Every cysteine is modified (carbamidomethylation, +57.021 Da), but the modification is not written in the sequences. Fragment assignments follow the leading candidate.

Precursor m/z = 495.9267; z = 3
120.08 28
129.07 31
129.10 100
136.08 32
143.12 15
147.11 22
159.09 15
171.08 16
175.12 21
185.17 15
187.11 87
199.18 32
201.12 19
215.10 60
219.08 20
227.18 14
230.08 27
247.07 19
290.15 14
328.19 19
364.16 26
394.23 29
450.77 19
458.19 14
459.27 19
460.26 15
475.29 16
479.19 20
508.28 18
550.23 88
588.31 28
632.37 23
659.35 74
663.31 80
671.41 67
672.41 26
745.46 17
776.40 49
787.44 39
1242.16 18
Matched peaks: 175.12 [y1], 459.27 [y4], 588.31 [y5], 659.35 [y6], 787.44 [y7], 394.23 [y7(2+)], 450.77 [y8(2+)], 508.28 [y9(2+)], 129.07 [b2], 458.19 [NDLD internal]
Peptide: GANDLDIKAEGNIR (prob. 0.99)
PTMs: none
Chemical formula: C61H104N20O23
Monoisotopic mass: 1484.7583 Da
Intensity explained: 23%
Protein: Collagen alpha-2(V) chain (COL5A2, P05997)

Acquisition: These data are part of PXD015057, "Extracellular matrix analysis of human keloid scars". The analysed material came from Homo sapiens. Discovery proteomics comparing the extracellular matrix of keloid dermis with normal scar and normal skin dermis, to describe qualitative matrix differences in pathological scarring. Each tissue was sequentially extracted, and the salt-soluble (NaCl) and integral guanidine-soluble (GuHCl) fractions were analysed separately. Recorded for this sample: material: dermis (de-epithelialized skin); extract: 0.5 M sodium chloride (loosely bound ECM fraction). Proteins were cut into peptides with trypsin. Acquisition instrument: Q Exactive.